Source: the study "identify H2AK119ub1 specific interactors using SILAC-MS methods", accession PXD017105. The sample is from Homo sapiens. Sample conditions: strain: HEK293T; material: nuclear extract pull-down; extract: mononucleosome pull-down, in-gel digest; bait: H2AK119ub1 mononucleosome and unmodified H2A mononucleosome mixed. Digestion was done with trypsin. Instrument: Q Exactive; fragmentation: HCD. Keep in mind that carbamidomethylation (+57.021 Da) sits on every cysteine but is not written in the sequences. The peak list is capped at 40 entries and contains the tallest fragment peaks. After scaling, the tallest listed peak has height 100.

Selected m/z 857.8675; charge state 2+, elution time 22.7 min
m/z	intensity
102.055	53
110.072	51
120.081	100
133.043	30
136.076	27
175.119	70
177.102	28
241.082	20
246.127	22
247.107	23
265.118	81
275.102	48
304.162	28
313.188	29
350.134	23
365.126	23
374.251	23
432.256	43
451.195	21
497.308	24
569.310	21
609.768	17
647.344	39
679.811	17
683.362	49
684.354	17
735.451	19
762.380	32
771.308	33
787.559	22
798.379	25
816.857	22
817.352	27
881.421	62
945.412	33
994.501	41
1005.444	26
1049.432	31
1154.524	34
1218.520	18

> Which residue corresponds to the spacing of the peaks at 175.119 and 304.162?
Spacing 129.043 -> glutamate (E), residue mass 129.043.

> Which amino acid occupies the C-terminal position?
The residue is arginine (R).

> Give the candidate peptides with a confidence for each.
EYGFCIM[Oxidation]DNHKER 0.99

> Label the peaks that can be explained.
120.081: imm(F), 265.118: a2, 175.119: y1, 881.421: y7-64, 102.055: a1, 110.072: imm(H), 683.362: y5, 275.102: b2-18, 432.256: y3, 994.501: y8-64, 945.412: y7, 133.043: imm(C(cam)), 304.162: y2, 136.076: imm(Y), 798.379: y6, 350.134: b3, 365.126: int(GFC), 569.310: y4, 1218.520: y9, 609.768: y9^2+

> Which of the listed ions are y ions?
y1, y2, y3, y4, y5, y6, y7 and y9.